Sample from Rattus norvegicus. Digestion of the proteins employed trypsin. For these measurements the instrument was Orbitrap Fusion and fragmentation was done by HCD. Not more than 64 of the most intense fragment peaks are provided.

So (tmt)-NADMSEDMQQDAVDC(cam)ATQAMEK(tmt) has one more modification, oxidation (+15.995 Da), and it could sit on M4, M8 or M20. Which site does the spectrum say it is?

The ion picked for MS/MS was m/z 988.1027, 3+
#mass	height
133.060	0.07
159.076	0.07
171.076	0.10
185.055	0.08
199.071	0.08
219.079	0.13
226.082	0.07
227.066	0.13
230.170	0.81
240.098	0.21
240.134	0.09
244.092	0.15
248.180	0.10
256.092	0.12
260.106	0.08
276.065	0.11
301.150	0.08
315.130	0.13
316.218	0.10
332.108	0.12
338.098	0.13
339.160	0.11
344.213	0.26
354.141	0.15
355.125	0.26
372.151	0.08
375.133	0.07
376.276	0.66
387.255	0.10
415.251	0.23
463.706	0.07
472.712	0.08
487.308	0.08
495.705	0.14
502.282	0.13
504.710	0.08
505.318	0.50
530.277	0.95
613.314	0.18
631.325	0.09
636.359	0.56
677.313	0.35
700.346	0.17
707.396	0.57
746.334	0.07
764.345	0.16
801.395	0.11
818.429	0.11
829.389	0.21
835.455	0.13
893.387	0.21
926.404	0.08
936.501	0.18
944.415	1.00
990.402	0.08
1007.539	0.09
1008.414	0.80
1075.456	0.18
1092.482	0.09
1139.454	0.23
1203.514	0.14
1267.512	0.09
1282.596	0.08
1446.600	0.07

Localized to M4: (tmt)-NADM(ox)SEDMQQDAVDC(cam)ATQAMEK(tmt). b4 at 677.313, b6 at 893.387 and b7 at 1008.414 will fit M4 but will not fit M8. y3 at 636.359, y4 at 707.396 and b7 at 1008.414 can be matched with the modification on M4, but not with it on M20.

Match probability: 0.99
Assignments:
230.17	cleaved tag
244.09	internal QD
260.11	internal MQ
276.07	internal DC(cam)
301.15	internal ATQ
315.13	internal QDA
316.22	a1
332.11	internal SED
344.21	b1
372.15	internal QQD
375.13	internal DMQ
376.28	y1
387.26	a2
415.25	b2
487.31	y2-18
502.28	a3
505.32	y2
530.28	b3
613.31	b4-64
636.36	y3
677.31	b4
700.35	b5-64
707.40	y4
746.33	b5-18
764.35	b5
818.43	y5-17
829.39	b6-64
835.46	y5
893.39	b6
936.50	y6
944.42	b7-64
990.40	b7-18
1007.54	y7
1008.41	b7
1075.46	b8-64
1139.45	b8
1203.51	b9-64
1267.51	b9
1282.60	y9
1446.60	b11-64